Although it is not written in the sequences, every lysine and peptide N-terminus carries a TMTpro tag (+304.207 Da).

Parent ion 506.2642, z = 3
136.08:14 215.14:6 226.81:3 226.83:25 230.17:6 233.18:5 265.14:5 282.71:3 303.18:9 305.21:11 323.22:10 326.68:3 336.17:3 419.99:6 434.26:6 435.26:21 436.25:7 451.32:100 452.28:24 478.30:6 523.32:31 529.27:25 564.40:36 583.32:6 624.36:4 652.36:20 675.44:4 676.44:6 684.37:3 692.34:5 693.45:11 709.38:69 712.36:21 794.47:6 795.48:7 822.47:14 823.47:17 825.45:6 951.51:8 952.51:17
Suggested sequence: MFELYPEQR
Match probability: 0.99
Theoretical neutral mass: 1515.7716 Da
Mass error: -0.6 ppm
Matched intensity: 19%
Precursor neutral mass: 1515.771 Da
Order taken from the database: P6-E7, Q8-R9
Peak assignments: 136.08 imm(Y), 265.14 y4++, 303.18 y2, 305.21 cleaved tag, 436.25 b1, 529.27 y4, 583.32 b2, 684.37 a3, 692.34 y5, 712.36 b3, 825.45 b4
Apparently also in the isolation window: FAEGLEIK, charge 3, m/z 505.64; its peaks: 451.32 y1, 523.32 b2, 564.40 y2, 652.36 b3, 693.45 y3, 709.38 b4, 822.47 b5, 951.51 b6

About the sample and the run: Proteins were proteolysed with trypsin. Source instrument: Orbitrap Fusion Lumos.